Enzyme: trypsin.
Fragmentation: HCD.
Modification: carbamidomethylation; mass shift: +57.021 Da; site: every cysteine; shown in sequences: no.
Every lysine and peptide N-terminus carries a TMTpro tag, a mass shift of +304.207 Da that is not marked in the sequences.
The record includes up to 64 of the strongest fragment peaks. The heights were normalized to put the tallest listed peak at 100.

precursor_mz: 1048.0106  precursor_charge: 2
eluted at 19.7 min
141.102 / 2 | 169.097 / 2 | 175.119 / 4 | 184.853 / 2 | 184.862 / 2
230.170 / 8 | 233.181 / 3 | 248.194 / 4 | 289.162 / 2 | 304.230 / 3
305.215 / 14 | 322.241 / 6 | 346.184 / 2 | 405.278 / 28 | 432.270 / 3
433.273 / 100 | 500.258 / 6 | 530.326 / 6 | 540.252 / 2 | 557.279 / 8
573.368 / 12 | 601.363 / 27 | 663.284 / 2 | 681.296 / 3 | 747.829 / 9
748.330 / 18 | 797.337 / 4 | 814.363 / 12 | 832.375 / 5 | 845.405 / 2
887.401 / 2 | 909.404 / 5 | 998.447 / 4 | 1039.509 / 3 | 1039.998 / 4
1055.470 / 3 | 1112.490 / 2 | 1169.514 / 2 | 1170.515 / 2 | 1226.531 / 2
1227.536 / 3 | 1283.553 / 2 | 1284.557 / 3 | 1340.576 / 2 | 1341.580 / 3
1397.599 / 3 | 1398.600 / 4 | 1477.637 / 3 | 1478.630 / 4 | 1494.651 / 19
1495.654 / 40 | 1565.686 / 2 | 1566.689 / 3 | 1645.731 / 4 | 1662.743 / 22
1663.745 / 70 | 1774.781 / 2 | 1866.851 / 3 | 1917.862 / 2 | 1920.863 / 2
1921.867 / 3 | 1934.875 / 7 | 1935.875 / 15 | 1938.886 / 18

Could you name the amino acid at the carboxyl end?
That is arginine (R).

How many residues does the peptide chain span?
It contains 22 residues.

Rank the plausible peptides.
QPAPGGGGGGGPSPCGPGGGGR
Match confidence: very high

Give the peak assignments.
141.102 [internal PA-CO], 169.097 [internal PA], 175.119 [y1+], 289.162 [y3+], 305.215 [whole tag], 346.184 [y4+], 405.278 [a1+], 433.273 [b1+], 500.258 [y6+], 530.326 [b2+], 540.252 [y7-NH3+], 557.279 [y7+], 573.368 [a3+], 601.363 [b3+], 747.829 [y19++], 797.337 [y9-NH3+], 814.363 [y9+], 998.447 [y11+], 1055.470 [y12+], 1112.490 [y13+], 1169.514 [y14+], 1170.515 [y14+ M+1], 1226.531 [y15+], 1227.536 [y15+ M+1], 1283.553 [y16+], 1284.557 [y16+ M+1], 1340.576 [y17+], 1397.599 [y18+], 1398.600 [y18+ M+1], 1477.637 [y19-NH3+], 1478.630 [y19-NH3+ M+1], 1494.651 [y19+], 1565.686 [y20+], 1662.743 [y21+]

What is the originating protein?
3'-5' RNA helicase YTHDC2 (YTHDC2, Q9H6S0, Homo sapiens), residues 11 to 32.

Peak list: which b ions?
b1, b2 and b3.

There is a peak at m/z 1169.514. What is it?
The annotation at m/z 1169.514 is y14+, which stands for the last 14 residues (GGGPSPCGPGGGGR), charge 1+.

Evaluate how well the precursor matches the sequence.
The m/z should be 1048.0066 in theory, so the error is +3.9 ppm.